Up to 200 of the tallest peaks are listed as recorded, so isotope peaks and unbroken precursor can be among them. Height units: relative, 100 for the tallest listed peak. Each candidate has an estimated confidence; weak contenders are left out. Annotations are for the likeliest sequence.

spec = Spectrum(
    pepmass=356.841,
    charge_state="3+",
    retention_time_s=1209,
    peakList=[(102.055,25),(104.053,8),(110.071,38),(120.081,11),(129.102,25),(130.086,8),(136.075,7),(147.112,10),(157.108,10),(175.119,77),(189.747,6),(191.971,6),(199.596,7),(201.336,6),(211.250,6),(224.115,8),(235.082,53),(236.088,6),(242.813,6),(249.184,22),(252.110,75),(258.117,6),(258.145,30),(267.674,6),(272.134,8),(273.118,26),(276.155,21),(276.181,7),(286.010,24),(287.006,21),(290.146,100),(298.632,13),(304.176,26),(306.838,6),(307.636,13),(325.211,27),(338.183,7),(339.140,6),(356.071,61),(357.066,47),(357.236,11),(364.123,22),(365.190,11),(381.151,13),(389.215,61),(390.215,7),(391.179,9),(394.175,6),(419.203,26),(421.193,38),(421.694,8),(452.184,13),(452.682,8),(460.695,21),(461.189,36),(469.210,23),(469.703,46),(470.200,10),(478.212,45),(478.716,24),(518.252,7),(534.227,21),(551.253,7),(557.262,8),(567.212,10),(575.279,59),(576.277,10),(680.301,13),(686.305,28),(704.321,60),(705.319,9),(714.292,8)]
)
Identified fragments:
y1 +R 175.119
y2 +N[+0.9840] 290.146
y3 +V 389.215
y4 +E 518.252
y5 +G 575.279
y6 +E 704.321
y7 2+ +H 421.193
y8 2+ +N 478.212
b3 +INH 365.190
b5 +EG 551.253
b6 +E 680.301
y1-H2O 157.108
y2-H2O 272.134
y2-NH3 273.118
y5-H2O 557.262
y6-H2O 686.305
y8-H2O 2+ 469.210
y8-NH3 2+ 469.703
b5-NH3 534.227
NH-CO internal 224.115
NH internal 252.110
NHE internal 381.151
imm(E) 102.055
imm(H) 110.071
y3 iso1 390.215
y7 2+ iso1 421.694
y8-NH3 2+ iso1 470.200
y8 2+ iso1 478.716
y5 iso1 576.277
y6 iso1 705.319
Call: INHEGEVN[+0.9840]R
Est. probability: 99%
Lower-ranked matches: none
PTMs: deamidation on N8
Molecular formula: C43H69N15O17
Intensity explained: 56%
Bonds covered: 8 of 8

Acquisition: This sample is of Homo sapiens origin. Sample details: material: colorectal tissue, microdissected cells (FFPE); clinical group: adenoma. Digest: trypsin. The data were collected using HCD fragmentation.